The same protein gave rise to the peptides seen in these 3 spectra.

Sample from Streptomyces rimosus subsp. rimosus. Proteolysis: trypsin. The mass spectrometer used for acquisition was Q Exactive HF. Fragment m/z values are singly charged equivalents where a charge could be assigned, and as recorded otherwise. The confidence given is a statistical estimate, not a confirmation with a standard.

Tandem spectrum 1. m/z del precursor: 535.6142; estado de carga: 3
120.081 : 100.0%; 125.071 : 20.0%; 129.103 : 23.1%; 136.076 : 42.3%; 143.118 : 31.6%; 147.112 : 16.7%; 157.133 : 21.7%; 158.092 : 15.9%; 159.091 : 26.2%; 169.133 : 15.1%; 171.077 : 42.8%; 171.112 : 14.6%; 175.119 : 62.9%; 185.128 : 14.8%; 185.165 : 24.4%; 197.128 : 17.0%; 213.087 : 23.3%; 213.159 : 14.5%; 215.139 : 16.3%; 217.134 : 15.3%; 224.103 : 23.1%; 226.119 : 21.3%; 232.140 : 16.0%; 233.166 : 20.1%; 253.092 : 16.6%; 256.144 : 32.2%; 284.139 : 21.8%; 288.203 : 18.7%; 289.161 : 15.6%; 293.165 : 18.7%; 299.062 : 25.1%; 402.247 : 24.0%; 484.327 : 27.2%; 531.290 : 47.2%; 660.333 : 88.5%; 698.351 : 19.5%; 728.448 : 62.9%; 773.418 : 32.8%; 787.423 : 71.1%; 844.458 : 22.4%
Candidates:
  LVENYAAALEEINR (99%)
Explained peaks: y5 (660.333) | y1 (175.119) | y4 (531.290) | imm. Y (136.076) | y6 (773.418) | a2 (185.165) | y3 (402.247) | y7 (844.458) | y1-NH3 (158.092) | y2 (289.161) | b2 (213.159)

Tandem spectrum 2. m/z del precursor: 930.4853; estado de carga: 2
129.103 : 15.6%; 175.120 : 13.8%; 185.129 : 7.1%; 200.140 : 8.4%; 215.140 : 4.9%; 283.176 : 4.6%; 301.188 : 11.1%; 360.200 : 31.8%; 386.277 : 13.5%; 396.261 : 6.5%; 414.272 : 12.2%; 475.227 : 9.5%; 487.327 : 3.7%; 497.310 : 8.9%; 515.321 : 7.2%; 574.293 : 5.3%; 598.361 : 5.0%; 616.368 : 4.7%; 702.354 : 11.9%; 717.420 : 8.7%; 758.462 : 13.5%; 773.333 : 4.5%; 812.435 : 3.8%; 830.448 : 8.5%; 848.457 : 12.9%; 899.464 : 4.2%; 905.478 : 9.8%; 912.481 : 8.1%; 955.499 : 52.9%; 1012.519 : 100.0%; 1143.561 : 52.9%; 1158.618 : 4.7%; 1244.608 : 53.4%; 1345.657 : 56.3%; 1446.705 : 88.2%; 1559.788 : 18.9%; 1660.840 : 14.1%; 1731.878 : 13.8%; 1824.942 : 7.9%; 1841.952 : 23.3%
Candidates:
  KATITTTMGPGVQVDANR (99%)
Explained peaks: y10 (1012.519) | y14 (1446.705) | y13 (1345.657) | y12 (1244.608) | y9 (955.499) | y11 (1143.561) | y3 (360.200) | y15 (1559.788) | y16 (1660.840) | y1 (175.120) | y17 (1731.878) | a4 (386.277) | b8 (848.457) | b4 (414.272) | y6 (702.354) | b3 (301.188) | b9 (905.478) | y4 (475.227) | b5-H2O (497.310) | b7 (717.420) | b8-H2O (830.448) | b2 (200.140) | b5 (515.321) | b4-H2O (396.261) | y5 (574.293) | b6-H2O (598.361) | int. TI (215.140) | b12 (1158.618) | b6 (616.368) | b3-H2O (283.176) | a5 (487.327)

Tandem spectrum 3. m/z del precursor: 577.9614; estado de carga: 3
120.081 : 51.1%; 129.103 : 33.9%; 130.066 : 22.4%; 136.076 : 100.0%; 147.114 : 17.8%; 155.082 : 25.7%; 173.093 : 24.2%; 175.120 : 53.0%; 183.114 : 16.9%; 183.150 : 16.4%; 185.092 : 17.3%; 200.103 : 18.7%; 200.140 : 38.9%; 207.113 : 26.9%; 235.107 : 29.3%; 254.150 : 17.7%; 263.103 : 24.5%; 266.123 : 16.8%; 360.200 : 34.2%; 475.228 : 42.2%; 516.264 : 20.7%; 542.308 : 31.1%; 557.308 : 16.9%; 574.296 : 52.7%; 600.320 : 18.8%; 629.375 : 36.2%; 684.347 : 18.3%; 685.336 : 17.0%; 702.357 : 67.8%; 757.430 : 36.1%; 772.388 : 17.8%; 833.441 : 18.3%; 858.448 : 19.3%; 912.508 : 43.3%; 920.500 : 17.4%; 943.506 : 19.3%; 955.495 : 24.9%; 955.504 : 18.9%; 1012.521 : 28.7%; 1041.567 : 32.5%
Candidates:
  ATITTTMGPGVQVDANR (99%)
Explained peaks: y6 (702.357) | y1 (175.120) | y5 (574.296) | y4 (475.228) | y3 (360.200) | y10 (1012.521) | b2-H2O (155.082) | y9 (955.495) | b2 (173.093) | y8 (858.448) | y6-H2O (684.347) | int. PGV (254.150)

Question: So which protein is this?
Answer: Large ribosomal subunit protein uL1 (rplA, A0ABY3Z420).

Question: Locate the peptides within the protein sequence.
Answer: LVENYAAALEEINR (184-197), KATITTTMGPGVQVDANR (210-227), ATITTTMGPGVQVDANR (211-227).

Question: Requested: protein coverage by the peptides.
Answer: Residues covered: 32; residues in the protein: 240; coverage: 13%.